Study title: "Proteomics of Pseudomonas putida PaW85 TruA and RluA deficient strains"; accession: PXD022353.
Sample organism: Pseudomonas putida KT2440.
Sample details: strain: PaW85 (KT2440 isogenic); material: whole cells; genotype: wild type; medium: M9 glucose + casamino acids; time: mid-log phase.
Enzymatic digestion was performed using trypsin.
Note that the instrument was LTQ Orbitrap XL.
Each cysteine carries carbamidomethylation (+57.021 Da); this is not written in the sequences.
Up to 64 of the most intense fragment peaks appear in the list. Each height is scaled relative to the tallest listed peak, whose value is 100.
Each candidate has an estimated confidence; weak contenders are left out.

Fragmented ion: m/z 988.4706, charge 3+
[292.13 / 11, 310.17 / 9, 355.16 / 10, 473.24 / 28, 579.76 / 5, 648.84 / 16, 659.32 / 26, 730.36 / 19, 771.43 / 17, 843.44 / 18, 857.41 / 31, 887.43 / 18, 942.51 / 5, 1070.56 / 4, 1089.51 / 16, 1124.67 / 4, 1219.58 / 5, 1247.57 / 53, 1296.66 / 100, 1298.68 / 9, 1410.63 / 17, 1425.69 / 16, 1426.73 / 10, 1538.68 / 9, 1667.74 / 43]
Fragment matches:
| m/z | ion |
|---|---|
| 310.17 | y2 +YK |
| 473.24 | y3 +Y |
| 659.32 | y4 +W |
| 730.36 | y5 +A |
| 843.44 | y6 +I |
| 942.51 | y7 +V |
| 1070.56 | y8 +Q |
| 1296.66 | y10 +PE |
| 648.84 | y10 2+ |
| 1425.69 | y11 +E |
| 887.43 | b7 |
| 1089.51 | b9 +MA |
| 1247.57 | b11 +SA |
| 1410.63 | b12 +Y |
| 1538.68 | b13 +Q |
| 1667.74 | b14 +E |
| 579.76 | b10-H2O 2+ |
| 1219.58 | a11 |
| 292.13 | internal YQ |
| 355.16 | internal QEP |
Best match: VREMIEEMASAYQEPEQVIAWYYK
Match probability: 0.99
Mods: none | Bonds covered: 13 of 23 | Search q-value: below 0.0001 | Source protein: Trigger factor (tig, Q88KJ1) | Location: 366-389 | Organism: Pseudomonas putida | Precursor neutral mass: 2962.390 Da | Order not shown by the fragments: V1-E7, M8-A9, S10-A11, P15-E16, Y23-K24